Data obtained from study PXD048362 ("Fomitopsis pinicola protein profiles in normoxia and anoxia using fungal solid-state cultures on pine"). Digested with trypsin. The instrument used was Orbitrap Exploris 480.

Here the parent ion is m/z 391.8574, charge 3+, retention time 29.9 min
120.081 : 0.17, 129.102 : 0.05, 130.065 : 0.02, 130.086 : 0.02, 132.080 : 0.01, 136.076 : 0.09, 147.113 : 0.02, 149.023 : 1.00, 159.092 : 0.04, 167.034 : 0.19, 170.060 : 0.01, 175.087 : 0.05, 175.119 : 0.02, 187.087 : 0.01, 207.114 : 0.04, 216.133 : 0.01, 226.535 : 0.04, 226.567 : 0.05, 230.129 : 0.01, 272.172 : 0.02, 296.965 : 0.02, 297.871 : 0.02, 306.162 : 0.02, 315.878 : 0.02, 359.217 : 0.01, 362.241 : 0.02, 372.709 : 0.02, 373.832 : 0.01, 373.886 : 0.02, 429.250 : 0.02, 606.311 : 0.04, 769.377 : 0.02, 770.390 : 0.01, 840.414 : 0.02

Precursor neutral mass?
It is 1172.550 Da, since (m/z − 1.00728) × 3 gives that value.

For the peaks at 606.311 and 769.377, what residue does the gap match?
The residue matching the gap of 163.066 is tyrosine (Y), residue mass 163.063.

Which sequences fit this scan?
FWAYDESKK - 98%

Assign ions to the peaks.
{"120.081": "F immonium", "129.102": "y(1)-18", "130.086": "y(1)-17", "136.076": "Y immonium", "147.113": "y(1)", "159.092": "W immonium", "306.162": "a(2)", "362.241": "y(3)", "606.311": "y(5)", "769.377": "y(6)", "840.414": "y(7)"}

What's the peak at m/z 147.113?
It is y(1) at m/z 147.113: the last residue (K), charge 1+.